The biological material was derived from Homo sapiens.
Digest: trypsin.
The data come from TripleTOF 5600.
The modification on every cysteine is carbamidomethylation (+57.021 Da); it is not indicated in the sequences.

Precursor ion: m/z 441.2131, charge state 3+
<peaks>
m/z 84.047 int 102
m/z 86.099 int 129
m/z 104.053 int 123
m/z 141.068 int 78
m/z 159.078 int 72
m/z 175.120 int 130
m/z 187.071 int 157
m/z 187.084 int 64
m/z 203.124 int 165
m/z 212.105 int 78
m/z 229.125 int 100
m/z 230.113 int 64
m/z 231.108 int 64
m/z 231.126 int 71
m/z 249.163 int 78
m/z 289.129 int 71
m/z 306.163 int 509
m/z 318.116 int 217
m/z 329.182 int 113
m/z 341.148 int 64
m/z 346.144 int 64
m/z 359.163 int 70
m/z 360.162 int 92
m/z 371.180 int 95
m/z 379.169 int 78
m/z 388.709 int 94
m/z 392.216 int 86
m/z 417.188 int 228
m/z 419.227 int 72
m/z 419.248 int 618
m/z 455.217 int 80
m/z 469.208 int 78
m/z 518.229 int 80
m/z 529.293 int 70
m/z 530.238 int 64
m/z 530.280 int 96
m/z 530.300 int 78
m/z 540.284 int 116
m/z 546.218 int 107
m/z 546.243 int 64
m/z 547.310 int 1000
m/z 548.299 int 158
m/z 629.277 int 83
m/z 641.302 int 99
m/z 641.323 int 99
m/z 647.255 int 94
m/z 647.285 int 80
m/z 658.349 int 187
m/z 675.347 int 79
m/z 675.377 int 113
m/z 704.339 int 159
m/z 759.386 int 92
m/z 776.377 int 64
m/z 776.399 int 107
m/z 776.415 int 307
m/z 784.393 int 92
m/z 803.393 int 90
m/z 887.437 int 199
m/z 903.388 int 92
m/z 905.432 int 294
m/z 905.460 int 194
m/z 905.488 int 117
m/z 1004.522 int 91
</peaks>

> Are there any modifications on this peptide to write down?
No, nothing to report.

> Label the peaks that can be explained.
immonium L/I 86.099; immonium M 104.053; a2+ 159.078; y1+ 175.120; b2+ 187.071; internal TQ-H2O 212.105; internal TQ 230.113; y2-NH3+ 289.129; y2+ 306.163; b3+ 318.116; internal DMV 346.144; internal MVE 360.162; y6++ 388.709; b4+ 417.188; y3+ 419.248; a5+ 518.229; y4-H2O+ 529.293; y4-NH3+ 530.280; b5+ 546.218; y4+ 547.310; b6-H2O+ 629.277; b6+ 647.285; y5-NH3+ 658.349; y5+ 675.377; y6-NH3+ 759.386; y6+ 776.415; y7-H2O+ 887.437; b8+ 903.388; y7+ 905.460; y8+ 1004.522

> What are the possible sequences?
ADMVETQQLMR
Confidence: secure, 99%
Runners-up: none close

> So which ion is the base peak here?
The ion y4+ accounts for m/z 547.310: the last 4 residues (QLMR), charge 1+.